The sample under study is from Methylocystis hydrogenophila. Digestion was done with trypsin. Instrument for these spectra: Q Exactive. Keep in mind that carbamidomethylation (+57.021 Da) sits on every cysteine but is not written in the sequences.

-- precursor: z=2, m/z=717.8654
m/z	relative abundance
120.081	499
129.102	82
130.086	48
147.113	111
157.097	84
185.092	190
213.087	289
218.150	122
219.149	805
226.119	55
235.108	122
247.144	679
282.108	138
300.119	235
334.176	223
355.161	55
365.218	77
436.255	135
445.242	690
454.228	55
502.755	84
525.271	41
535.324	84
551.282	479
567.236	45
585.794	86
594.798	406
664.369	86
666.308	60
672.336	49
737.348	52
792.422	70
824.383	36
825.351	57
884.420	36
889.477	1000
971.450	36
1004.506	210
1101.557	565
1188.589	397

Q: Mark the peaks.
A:
y1 +K	147.113
y2 +A	218.150
y3 +F	365.218
y4 +A	436.255
y5 +V	535.324
y6 +E	664.369
y7 +Q	792.422
y8 +P	889.477
y8++	445.242
y9 +D	1004.506
y9++	502.755
y10 +P	1101.557
y10++	551.282
y11 +S	1188.589
y11++	594.798
b2 +VF	247.144
b3 +S	334.176
y1-H2O	129.102
y1-NH3	130.086
y11-H2O++	585.794
a2	219.149
int. SP-CO	157.097
int. SP	185.092
int. PD	213.087
int. PQ	226.119
int. FS	235.108
int. SPD-H2O	282.108
int. SPD	300.119
int. PQE	355.161
int. PQEV	454.228
int. PDPQEV	666.308
int. PQEVAF	672.336
imm. F	120.081

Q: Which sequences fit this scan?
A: VFSPDPQEVAFAK (prob. 99%)

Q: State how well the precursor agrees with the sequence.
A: That is an error of -2.0 ppm, since the calculated m/z is 717.8668.